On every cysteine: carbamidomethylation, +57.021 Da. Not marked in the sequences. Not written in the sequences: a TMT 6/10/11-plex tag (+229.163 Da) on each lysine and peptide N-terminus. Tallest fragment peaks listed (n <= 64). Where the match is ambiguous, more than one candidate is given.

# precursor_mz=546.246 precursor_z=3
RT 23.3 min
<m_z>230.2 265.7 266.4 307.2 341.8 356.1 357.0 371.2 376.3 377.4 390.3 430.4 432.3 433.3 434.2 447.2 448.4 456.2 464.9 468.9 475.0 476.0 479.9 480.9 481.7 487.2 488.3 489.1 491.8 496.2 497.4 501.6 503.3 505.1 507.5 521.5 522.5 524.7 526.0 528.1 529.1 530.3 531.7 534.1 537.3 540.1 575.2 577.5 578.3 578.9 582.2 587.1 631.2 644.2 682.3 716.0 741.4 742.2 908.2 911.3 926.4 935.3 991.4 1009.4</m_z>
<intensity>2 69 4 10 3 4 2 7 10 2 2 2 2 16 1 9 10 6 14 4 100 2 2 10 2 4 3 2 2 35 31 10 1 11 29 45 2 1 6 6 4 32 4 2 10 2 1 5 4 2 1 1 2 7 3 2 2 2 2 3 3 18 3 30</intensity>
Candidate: ETDS(ph)PST(ph)PGK (very likely, 90%)
PTMs: phosphorylation on S4 and phosphorylation on T7
Formula: C57[13C]8H109N13[15N]2O29P2
Bond coverage: 6 of 9
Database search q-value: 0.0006
Ions assigned:
- y3(2+), 265.7
- y4-H3PO4(2+), 307.2
- y4(2+), 356.1
- b5-H3PO4(2+), 371.2
- y1, 376.3
- y1 M+1, 377.4
- y2, 433.3
- y2 M+1, 434.2
- y6(2+), 448.4
- b7-H3PO4(2+), 505.1
- y3, 530.3
- y7(2+), 531.7
- b4-H3PO4, 644.2
- b5-H3PO4, 741.4
- b4, 742.2
- b6, 926.4
- b7-H3PO4, 1009.4

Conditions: Taxonomy: Homo sapiens. The sample: strain: HEK293T; material: cells; extract: phosphopeptide enrichment (Fe-NTA); fraction: 1. Protein cleavage by trypsin. Instrument used: Orbitrap Fusion Lumos. Fragmentation used: CID. Fragments were measured at unit resolution, so match them within 0.5 m/z.